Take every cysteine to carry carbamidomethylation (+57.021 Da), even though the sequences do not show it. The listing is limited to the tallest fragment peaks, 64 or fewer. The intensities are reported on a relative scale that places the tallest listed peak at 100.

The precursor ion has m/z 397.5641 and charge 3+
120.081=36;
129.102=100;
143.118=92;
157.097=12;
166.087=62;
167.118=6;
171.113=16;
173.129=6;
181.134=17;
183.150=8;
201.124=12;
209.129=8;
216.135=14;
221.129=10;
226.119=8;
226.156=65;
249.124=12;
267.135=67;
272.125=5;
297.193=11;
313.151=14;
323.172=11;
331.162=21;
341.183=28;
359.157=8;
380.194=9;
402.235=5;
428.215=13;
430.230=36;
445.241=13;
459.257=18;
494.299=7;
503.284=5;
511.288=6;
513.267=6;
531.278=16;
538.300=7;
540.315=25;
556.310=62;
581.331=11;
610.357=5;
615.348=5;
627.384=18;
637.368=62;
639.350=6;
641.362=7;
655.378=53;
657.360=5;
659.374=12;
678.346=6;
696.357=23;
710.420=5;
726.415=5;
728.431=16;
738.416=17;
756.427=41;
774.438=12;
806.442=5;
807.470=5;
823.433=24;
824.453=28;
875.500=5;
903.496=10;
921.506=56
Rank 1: VGLPKDSKVTF
Estimated probability: 0.99
Runners-up: none
Chemical formula: C55H91N13O16; Mass error: -0.2 ppm; Backbone bonds with an ion: 8 of 10; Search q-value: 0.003; Protein's organism: Caenorhabditis elegans; Measured neutral mass: 1189.670 Da; Residues the ladder does not order: V1-G2, K8-V9
Interpreted peaks:
ion	m/z
a2	129.102
y2	267.135
internal PKDSK	556.310
y1	166.087
y8	921.506
internal PKDSKV	655.378
imm F	120.081
internal DSKV	430.230
y7	824.453
internal PKD	341.183
y6	696.357
internal KDS	331.162
internal KDSK	459.257
internal KDS-18	313.151
internal PKDS	428.215
y2-18	249.124
b2	157.097
y5	581.331
y8-18	903.496
y4	494.299
y6-18	678.346
b8-18	807.470
y7-18	806.442
b6	610.357

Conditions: Species of origin: Caenorhabditis elegans. Conditions of this sample: strain: syp-4::ha(ie29); gfp::cosa-1(meIs8); genotype: HA-tagged SYP-4, GFP-tagged COSA-1; material: meiotic nuclei from germline; time: young adult (48 hours after L1); medium: peptone-enriched nematode growth medium with E. coli OP50; treatment: bait: anti-HA antibody (SYP-4::HA); extract: anti-HA immunoprecipitation, in-gel digestion. The peptides result from digestion with chymotrypsin.